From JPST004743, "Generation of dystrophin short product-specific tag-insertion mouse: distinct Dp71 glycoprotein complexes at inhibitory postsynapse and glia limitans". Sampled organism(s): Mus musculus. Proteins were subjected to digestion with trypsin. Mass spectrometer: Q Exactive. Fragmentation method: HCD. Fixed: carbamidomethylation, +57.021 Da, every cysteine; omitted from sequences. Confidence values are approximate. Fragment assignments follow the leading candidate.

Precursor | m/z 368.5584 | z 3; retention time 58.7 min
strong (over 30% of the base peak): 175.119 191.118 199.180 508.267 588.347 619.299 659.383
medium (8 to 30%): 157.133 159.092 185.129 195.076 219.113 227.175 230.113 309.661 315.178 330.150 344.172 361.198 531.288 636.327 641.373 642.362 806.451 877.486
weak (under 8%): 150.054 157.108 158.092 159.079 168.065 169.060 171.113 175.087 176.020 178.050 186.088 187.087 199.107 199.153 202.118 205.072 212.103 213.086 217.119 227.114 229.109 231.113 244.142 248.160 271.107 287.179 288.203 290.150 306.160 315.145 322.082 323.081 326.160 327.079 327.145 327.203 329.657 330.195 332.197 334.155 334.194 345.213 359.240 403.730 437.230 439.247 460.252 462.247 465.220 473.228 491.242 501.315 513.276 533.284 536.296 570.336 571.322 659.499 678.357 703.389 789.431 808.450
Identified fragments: 248.160 y2 +TK, 345.213 y3 +P, 501.315 y4 +R, 588.347 y5 +S, 659.383 y6 +A, 330.195 y6²⁺, 806.451 y7 +F, 403.730 y7²⁺, 877.486 y8 +A, 439.247 y8²⁺, 227.175 b2 +LL, 327.203 y3-H2O, 570.336 y5-H2O, 571.322 y5-NH3, 641.373 y6-H2O, 642.362 y6-NH3, 789.431 y7-NH3, 199.180 a2, 290.150 internal AFA, 315.178 internal ASR, 332.197 internal LAF, 462.247 internal FASR
Possible identities: {"LLAFASRPTK": "99%"}
Modified residues: none
Chemical formula: C51H86N14O13
Intensity explained: 32%
Backbone bonds with an ion: 7 of 9
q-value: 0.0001
Species: Mus musculus
Observed mass: 1102.653 Da
Order not shown by the fragments: T9-K10